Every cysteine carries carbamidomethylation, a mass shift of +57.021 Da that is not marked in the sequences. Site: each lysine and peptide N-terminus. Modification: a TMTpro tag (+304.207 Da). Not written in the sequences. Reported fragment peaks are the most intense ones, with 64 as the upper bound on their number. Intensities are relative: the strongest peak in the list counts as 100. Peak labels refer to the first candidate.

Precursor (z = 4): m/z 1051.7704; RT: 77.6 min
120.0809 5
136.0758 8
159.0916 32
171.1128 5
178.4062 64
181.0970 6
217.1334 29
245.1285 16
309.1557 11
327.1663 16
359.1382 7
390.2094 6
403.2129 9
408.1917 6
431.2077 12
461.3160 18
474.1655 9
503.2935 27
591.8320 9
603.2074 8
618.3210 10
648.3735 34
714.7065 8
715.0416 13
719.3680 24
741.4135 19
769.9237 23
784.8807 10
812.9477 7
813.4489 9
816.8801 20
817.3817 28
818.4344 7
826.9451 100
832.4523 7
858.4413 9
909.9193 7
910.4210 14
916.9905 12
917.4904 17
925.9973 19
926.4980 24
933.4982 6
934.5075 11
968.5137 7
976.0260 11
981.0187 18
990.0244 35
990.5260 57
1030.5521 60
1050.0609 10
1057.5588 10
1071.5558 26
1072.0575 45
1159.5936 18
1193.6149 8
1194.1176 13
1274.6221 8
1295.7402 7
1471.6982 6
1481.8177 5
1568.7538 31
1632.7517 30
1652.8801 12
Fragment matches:
120.0809	immonium F
136.0758	immonium Y
159.0916	immonium W
217.1334	internal-PF-CO
245.1285	internal-PF
309.1557	internal-PTQ-H2O
327.1663	internal-PTQ
359.1382	internal-PGGM[Oxidation]
390.2094	y3
408.1917	internal-YPF
431.2077	internal-PFW
461.3160	b1
474.1655	internal-PGGM[Oxidation]D
503.2935	y4
591.8320	b9^2
603.2074	internal-PGGM[Oxidation]DE
618.3210	y5
648.3735	b10^2
719.3680	y6
741.4135	b11^2
769.9237	b12^2
784.8807	y15-CH4SO^2
816.8801	y15^2
817.3817	y15^2 M+1
818.4344	b13-NH3^2
826.9451	b13^2
832.4523	y7
909.9193	y16^2
910.4210	y16^2 M+1
916.9905	b15-H2O^2
917.4904	b15-NH3^2
925.9973	b15^2
926.4980	b15^2 M+1
933.4982	y8
981.0187	b16-H2O^2
990.0244	b16^2
990.5260	b16^2 M+1
1030.5521	y9
1071.5558	b17^2
1072.0575	b17^2 M+1
1159.5936	y10
1193.6149	b19^2
1194.1176	b19^2 M+1
1274.6221	y11
1295.7402	b10
1471.6982	y14-CH4SO
1481.8177	b11
1568.7538	y15-CH4SO
1632.7517	y15
1652.8801	b13
Best match: RPPGPASQSLWGNPTQYPFWPGGM[Oxidation]DEPTITDLNTR
Match probability: 0.99
Modifications: oxidation on M24 | Intensity explained: 85% | Source protein: Superkiller complex protein 2 (SKIC2, Q15477) | Location: 136-170 | Organism: Homo sapiens

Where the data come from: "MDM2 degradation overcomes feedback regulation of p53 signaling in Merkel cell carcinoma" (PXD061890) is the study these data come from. The sample derives from Homo sapiens. The protease used was trypsin. For these measurements the instrument was Orbitrap Fusion Lumos and fragmentation was done by HCD.